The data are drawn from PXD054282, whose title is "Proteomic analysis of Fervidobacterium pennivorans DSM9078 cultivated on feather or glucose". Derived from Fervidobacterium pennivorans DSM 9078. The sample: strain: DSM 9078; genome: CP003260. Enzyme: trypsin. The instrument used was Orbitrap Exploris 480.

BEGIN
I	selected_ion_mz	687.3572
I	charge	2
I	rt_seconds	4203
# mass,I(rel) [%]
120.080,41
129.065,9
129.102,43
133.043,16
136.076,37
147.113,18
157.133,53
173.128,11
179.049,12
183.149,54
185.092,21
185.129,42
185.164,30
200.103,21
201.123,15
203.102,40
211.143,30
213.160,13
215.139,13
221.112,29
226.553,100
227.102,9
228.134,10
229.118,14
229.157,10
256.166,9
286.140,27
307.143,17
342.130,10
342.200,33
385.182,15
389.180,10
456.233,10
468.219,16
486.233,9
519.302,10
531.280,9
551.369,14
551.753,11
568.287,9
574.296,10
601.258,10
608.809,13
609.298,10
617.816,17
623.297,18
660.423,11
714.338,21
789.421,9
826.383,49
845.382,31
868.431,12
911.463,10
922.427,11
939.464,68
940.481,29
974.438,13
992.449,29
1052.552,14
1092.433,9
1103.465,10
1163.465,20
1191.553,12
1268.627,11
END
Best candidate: LAHGFADNLLTTT (likely)
Neutral mass: 1372.700 Da
Interpreted peaks:
- 120.080: F immonium
- 157.133: a2
- 185.129: b2
- 203.102: y2-H2O
- 221.112: y2
- 826.383: b8
- 939.464: b9
- 1052.552: b10